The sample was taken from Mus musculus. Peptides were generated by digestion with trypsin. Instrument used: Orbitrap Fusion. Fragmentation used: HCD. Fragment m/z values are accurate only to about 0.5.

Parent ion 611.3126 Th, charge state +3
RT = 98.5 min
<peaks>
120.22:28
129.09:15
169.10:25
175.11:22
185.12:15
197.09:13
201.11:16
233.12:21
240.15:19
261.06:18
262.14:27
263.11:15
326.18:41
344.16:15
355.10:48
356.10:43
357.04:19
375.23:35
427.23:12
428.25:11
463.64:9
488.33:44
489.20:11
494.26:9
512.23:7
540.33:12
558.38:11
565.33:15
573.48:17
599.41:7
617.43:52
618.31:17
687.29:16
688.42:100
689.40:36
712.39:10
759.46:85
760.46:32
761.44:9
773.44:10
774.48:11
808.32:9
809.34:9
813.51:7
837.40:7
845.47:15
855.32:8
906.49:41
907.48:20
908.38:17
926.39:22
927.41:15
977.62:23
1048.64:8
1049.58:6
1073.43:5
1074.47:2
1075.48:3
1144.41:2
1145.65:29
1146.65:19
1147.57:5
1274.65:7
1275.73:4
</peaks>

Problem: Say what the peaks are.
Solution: 175.11 y1 +R; 262.14 y2 +S; 375.23 y3 +I; 488.33 y4 +L; 617.43 y5 +E; 688.42 y6 +A; 759.46 y7 +A; 906.49 y8 +F; 977.62 y9 +A; 1048.64 y10 +A; 1145.65 y11 +P; 573.48 y11²⁺; 1274.65 y12 +E; 261.06 b2 +EM; 558.38 b5 +TPV; 687.29 b6 +E; 855.32 b8 +PA; 926.39 b9 +A; 463.64 b9²⁺; 1073.43 b10 +F; 1144.41 b11 +A; 540.33 b5-H2O; 837.40 b8-H2O; 233.12 a2; 344.16 b3-H2O or b6²⁺; 120.22 imm F; 618.31 y5+i; 689.40 y6+i; 760.46 y7+i; 907.48 y8+i; 927.41 b9+i; 1049.58 y10+i; 1074.47 b10+i; 1146.65 y11+i; 1275.73 y12+i

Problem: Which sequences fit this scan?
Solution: EMTPVEPAAFAAELISR, 0.99

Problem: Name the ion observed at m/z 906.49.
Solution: m/z 906.49 is identified as y8, representing the last 8 residues (FAAELISR), charge 1+.

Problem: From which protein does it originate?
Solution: Axin-2 (Axin2, O88566), residues 361 to 377.

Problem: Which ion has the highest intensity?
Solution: m/z: 688.42 | Ion: y6 | Description: the last 6 residues (AELISR), charge 1+

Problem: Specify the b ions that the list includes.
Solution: b2, b5, b6, b8, b9, b10 and b11.